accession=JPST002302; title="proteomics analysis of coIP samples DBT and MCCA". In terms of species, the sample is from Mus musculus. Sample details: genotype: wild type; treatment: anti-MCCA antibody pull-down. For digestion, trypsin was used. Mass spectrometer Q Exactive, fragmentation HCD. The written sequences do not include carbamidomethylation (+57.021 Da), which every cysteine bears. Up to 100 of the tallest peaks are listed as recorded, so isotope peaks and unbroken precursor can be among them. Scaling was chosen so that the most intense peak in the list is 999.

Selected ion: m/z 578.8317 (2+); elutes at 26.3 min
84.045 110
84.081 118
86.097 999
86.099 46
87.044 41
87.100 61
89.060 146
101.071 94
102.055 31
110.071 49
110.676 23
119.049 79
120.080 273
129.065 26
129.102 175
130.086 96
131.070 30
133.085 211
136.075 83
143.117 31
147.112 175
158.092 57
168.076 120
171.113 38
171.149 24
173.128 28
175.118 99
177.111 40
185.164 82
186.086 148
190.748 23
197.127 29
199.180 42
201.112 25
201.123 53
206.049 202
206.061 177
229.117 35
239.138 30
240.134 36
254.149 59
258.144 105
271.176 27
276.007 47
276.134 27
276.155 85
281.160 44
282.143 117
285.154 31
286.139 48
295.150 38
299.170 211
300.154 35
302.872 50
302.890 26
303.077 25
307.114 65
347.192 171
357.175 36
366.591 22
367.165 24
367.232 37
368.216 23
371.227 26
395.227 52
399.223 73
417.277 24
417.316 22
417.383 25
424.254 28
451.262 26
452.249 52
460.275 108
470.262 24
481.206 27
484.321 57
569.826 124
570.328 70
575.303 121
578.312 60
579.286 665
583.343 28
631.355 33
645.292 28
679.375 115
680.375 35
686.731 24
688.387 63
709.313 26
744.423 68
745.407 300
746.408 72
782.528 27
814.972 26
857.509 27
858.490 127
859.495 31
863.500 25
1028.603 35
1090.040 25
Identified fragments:
y1+ 147.112
y2+ 276.155
y3+ 347.192
y4+ 460.275
y5+ 575.303
y6+ 688.387
y7+ 745.407
y8+ 858.490
y10+ 1028.603
b2+ 186.086
b3+ 299.170
y1-H2O+ 129.102
y1-NH3+ 130.086
y2-H2O+ 258.144
b2-H2O+ 168.076
b3-H2O+ 281.160
b3-NH3+ 282.143
b4-NH3+ 395.227
b5-H2O+ 451.262
b5-NH3+ 452.249
b7-H2O+ 679.375
b9-H2O+ 863.500
a1+ 101.071
a2+ 158.092
a3+ 271.176
parent-H2O++ 569.826
int GL-CO 143.117
int GL 171.113
int IN(deam)-CO 201.123
int IN(deam) 229.117
int GIN(deam) 286.139
int N(deam)IA 300.154
int LGIN(deam) 399.223
immonium E-H2O 84.045
immonium K-NH3 84.081
immonium L/I 86.097
immonium E 102.055
immonium L/I 13C 87.100
parent-H2O++ 13C 570.328
b7-H2O+ 13C 680.375
y7+ 13C 746.408
y8+ 13C 859.495
Top hit: QGLLGIN(deam)IAEK (very strong, 99%)
PTMs: deamidation on N7
Chemical formula: C51H89N13O17
Mass error: -0.9 ppm
Matched intensity: 56%
Bond coverage: 10 of 10
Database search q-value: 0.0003
Protein match: Long-chain specific acyl-CoA dehydrogenase, mitochondrial (Acadl, P51174)
Protein's organism: Mus musculus